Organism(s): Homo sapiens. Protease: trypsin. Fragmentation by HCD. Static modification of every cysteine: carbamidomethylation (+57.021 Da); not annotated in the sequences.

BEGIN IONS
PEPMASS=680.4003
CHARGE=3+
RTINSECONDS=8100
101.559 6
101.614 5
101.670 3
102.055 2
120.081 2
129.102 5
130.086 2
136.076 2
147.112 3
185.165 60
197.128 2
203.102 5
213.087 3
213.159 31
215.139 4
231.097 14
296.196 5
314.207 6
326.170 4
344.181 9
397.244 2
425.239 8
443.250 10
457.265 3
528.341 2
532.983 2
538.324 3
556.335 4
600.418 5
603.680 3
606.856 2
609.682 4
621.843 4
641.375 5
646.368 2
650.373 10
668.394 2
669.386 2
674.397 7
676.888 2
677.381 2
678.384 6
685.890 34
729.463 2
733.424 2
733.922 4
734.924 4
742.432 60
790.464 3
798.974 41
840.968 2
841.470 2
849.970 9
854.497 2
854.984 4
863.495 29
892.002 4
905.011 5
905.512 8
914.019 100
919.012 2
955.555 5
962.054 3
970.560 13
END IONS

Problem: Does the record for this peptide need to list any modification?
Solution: No, there is none to report.

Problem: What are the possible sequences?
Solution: VLTEIIASRTPEELRAIK, probability 99%

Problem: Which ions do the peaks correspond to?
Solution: [(102.055, "immonium E"), (129.102, "y1-H2O"), (130.086, "y1-NH3"), (147.112, "y1"), (185.165, "a2"), (197.128, "internal LT-H2O"), (203.102, "internal TE-CO"), (213.087, "internal TE-H2O"), (213.159, "b2"), (215.139, "internal LT"), (231.097, "internal TE"), (296.196, "b3-H2O"), (314.207, "b3"), (326.170, "internal LTE-H2O"), (344.181, "internal LTE"), (425.239, "b4-H2O"), (443.250, "b4"), (457.265, "internal LTEI"), (528.341, "a5"), (538.324, "b5-H2O"), (556.335, "b5"), (600.418, "y5"), (606.856, "y10++"), (609.682, "y16+++"), (650.373, "y11++"), (674.397, "p-H2O+++"), (676.888, "y12-H2O++"), (677.381, "y12-NH3++"), (685.890, "y12++"), (729.463, "y6"), (733.424, "y13-H2O++"), (733.922, "y13-NH3++"), (742.432, "y13++"), (790.464, "y14-NH3++"), (798.974, "y14++"), (841.470, "y7-NH3"), (854.497, "y15-H2O++"), (854.984, "b15++"), (863.495, "y15++"), (905.011, "y16-H2O++"), (905.512, "y16-NH3++"), (914.019, "y16++"), (955.555, "y8"), (962.054, "y17-NH3++"), (970.560, "y17++")]